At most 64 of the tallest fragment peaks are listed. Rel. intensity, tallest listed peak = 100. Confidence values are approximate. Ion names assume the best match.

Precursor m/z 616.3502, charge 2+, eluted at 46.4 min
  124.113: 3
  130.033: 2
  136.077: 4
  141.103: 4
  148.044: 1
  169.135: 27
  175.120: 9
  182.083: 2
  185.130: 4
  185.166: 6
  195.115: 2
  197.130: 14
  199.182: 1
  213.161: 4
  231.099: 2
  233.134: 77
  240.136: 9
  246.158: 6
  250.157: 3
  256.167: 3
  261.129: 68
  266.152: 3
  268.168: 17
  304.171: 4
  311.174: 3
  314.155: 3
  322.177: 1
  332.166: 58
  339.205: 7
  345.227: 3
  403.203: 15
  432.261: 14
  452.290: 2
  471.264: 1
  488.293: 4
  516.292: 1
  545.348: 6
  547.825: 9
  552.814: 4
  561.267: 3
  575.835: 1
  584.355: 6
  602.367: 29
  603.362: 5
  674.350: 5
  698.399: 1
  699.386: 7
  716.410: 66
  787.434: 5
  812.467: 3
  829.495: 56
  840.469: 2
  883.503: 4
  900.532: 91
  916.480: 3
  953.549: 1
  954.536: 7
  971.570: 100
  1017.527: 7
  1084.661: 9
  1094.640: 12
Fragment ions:
175.120 y1 +R
246.158 y2 +A
345.227 y3 +V
432.261 y4 +S
545.348 y5 +L
602.367 y6 +G
716.410 y7 +N
829.495 y8 +L
900.532 y9 +A
971.570 y10 +A
1084.661 y11 +L
261.129 b2 +M(+15.99)L
332.166 b3 +A
403.203 b4 +A
516.292 b5 +L
584.355 y6-18
698.399 y7-18
699.386 y7-17
812.467 y8-17
883.503 y9-17
954.536 y10-17
197.130 b2-64
268.168 b3-64
314.155 b3-18
339.205 b4-64
452.290 b5-64
233.134 a2
304.171 a3
488.293 a5
185.130 int LA
256.167 int LAA
Top hit: M(+15.99)LAALNGLSVAR - 0.99
Precursor error: +8.4 ppm
Bond coverage: 11 of 11
Observed mass: 1230.686 Da
Order taken from the database: none

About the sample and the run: Derived from Homo sapiens. Peptides were fragmented with HCD.